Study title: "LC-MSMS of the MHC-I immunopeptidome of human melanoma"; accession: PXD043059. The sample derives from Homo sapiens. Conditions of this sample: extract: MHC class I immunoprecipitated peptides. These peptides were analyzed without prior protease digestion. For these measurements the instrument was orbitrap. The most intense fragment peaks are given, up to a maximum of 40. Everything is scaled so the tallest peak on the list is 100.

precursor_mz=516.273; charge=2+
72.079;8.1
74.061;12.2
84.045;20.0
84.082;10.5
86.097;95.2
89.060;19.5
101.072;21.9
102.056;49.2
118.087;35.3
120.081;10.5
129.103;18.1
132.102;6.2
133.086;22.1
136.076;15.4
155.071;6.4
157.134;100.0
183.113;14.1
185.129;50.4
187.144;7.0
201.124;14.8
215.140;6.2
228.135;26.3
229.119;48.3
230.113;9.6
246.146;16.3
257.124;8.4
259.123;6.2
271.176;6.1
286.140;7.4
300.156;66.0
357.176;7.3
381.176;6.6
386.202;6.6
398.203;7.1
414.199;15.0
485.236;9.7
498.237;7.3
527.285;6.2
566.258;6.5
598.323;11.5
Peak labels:
118.09 → y1
246.15 → y2
185.13 → b2
300.16 → b3
527.29 → b6
598.32 → b7
228.14 → y2-H2O
229.12 → y2-NH3
157.13 → a2
230.11 → TQ internal
286.14 → DLG internal
74.06 → imm(T)
84.05 → imm(Q-NH3)
86.10 → imm(L/I)
101.07 → imm(Q)
ID: ALDLGGASTQV
P(correct): 0.99
Modifications: none
Monoisotopic mass: 1030.5295 Da
Explained intensity: 64%
Source protein: Ectonucleoside triphosphate diphosphohydrolase 1 (ENTPD1, P49961)
Location: 211-221
Precursor neutral mass: 1030.531 Da